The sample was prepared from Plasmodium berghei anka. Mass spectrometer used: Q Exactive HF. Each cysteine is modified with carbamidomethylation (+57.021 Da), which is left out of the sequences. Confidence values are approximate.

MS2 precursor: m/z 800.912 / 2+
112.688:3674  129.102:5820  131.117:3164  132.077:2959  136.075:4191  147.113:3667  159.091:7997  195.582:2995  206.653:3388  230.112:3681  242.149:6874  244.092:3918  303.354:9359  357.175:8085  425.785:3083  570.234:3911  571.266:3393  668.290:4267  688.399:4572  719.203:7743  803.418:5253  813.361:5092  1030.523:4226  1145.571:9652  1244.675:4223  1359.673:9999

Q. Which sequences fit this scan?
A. IQDVN[Deamidated]NLDSNINLK, strong, 95%

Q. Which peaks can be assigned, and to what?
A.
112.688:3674[n/a]  129.102:5820[y1-H2O]  131.117:3164[n/a]  132.077:2959[n/a]  136.075:4191[n/a]  147.113:3667[y1]  159.091:7997[n/a]  195.582:2995[n/a]  206.653:3388[n/a]  230.112:3681[n/a]  242.149:6874[b2]  244.092:3918[internal QD]  303.354:9359[n/a]  357.175:8085[b3]  425.785:3083[n/a]  570.234:3911[n/a]  571.266:3393[b5]  668.290:4267[b6-NH3]  688.399:4572[y6]  719.203:7743[n/a]  803.418:5253[y7]  813.361:5092[n/a]  1030.523:4226[n/a]  1145.571:9652[y10]  1244.675:4223[n/a]  1359.673:9999[y12]

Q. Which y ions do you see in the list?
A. y1, y6, y7, y10 and y12.

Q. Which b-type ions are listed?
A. b2, b3 and b5.

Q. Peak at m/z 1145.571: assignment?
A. m/z 1145.571 is assigned as y10, that is, the last 10 residues (NNLDSNINLK), charge 1+.

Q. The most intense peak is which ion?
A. m/z 1359.673 = y12; the last 12 residues (DVNNLDSNINLK), charge 1+.